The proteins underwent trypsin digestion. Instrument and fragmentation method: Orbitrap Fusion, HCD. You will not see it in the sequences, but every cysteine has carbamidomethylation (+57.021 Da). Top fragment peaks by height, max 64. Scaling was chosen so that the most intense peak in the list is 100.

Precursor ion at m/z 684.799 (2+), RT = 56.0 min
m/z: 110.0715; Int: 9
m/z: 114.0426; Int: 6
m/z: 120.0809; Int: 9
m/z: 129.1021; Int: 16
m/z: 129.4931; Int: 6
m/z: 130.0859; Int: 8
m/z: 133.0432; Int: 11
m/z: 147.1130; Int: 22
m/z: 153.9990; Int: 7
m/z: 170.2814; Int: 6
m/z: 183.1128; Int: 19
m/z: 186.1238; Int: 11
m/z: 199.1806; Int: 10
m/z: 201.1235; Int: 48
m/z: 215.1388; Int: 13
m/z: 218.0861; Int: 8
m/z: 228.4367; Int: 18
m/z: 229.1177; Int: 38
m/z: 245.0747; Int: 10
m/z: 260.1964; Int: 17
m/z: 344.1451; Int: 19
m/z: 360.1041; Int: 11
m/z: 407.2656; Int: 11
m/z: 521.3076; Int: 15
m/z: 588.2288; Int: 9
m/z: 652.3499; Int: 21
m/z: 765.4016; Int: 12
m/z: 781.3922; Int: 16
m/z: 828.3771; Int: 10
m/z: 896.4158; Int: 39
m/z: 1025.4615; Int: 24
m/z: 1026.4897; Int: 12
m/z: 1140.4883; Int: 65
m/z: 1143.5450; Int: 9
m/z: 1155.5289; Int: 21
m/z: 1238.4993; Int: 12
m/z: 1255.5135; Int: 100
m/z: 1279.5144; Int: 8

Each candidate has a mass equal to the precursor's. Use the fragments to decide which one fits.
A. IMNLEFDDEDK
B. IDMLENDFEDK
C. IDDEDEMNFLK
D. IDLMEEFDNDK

It is C, IDDEDEMNFLK. The number of matched b and y ions is 2 for A, 4 for B, 12 for C and 4 for D.

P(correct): 0.90
Interpreted peaks: 120.0809 is F immonium; 129.1021 is y1-H2O; 130.0859 is y1-NH3; 147.1130 is y1; 201.1235 is a2; 229.1177 is b2; 245.0747 is DE internal; 260.1964 is y2; 344.1451 is b3; 360.1041 is DDE internal; 407.2656 is y3; 521.3076 is y4; 652.3499 is y5; 781.3922 is y6; 896.4158 is y7; 1025.4615 is y8; 1140.4883 is y9; 1238.4993 is y10-NH3; 1255.5135 is y10